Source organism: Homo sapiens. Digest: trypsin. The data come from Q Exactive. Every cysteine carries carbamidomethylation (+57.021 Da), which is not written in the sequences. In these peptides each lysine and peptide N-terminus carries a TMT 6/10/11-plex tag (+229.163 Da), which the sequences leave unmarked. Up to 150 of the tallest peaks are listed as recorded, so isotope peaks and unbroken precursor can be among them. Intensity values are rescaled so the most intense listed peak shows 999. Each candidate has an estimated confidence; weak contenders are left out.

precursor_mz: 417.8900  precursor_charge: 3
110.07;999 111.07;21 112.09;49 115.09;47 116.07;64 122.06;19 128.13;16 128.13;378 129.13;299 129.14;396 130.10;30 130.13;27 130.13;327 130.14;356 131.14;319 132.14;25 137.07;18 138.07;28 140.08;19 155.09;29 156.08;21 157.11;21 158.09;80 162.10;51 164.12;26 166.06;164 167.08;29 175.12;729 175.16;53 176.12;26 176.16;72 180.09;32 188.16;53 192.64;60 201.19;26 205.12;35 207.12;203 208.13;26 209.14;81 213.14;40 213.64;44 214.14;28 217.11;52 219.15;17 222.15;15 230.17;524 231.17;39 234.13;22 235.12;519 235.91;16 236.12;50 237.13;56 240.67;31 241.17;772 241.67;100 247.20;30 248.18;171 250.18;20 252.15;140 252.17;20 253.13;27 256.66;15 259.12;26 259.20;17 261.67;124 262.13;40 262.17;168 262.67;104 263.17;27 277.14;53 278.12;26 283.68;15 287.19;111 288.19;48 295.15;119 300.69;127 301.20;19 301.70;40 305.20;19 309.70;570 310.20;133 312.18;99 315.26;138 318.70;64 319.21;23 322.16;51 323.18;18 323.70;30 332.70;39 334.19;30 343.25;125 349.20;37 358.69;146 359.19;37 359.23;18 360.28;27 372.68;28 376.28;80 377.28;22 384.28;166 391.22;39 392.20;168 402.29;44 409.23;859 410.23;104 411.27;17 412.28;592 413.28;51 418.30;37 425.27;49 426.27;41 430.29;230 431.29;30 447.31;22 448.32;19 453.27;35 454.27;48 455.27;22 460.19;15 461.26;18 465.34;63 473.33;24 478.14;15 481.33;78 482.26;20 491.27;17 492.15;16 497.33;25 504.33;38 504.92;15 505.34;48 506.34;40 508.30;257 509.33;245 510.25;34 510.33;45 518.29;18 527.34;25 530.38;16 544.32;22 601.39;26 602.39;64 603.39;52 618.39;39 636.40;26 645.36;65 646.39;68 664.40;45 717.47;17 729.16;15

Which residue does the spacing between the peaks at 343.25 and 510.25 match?
The match is serine (S) with phosphorylation: gap 167.00, residue mass 167.00.

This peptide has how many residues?
The peptide is 8 residues long.

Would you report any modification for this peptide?
Yes. To report: phosphorylation on S2.

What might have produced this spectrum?
LS[Phospho]PHVPHR
Confidence in the match: 0.99

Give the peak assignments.
110.07 = Imm-H; 111.07 = Imm-H isotope; 112.09 = Imm-R-NH3; 128.13 = reporter ion; 128.13 = reporter ion; 129.13 = reporter ion; 129.14 = reporter ion; 130.13 = reporter ion; 130.13 = reporter ion; 130.14 = reporter ion; 131.14 = reporter ion; 132.14 = reporter ion isotope; 157.11 = y1-H2O; 158.09 = y1-NH3; 175.12 = y1; 176.12 = y1 isotope; 205.12 = y3 2+; 207.12 = internal PH-CO; 208.13 = internal PH-CO isotope; 209.14 = internal HV-CO; 230.17 = tag ion; 231.17 = tag ion isotope; 235.12 = internal PH; 236.12 = internal PH isotope; 237.13 = internal HV; 295.15 = y2-NH3; 312.18 = y2; 315.26 = a1; 323.18 = y5 2+; 323.70 = b4-H3PO4 2+; 334.19 = internal PHV; 343.25 = b1; 372.68 = b4 2+; 391.22 = y3-H2O; 392.20 = y3-NH3; 409.23 = y3; 410.23 = y3 isotope; 412.28 = b2-H3PO4; 413.28 = b2-H3PO4 isotope; 482.26 = a2; 491.27 = y4-NH3; 508.30 = y4; 509.33 = b3-H3PO4; 510.25 = b2; 510.33 = b3-H3PO4 isotope; 645.36 = y5; 646.39 = b4-H3PO4

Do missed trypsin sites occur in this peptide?
No missed cleavages.

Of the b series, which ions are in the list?
b1, b2 and b4.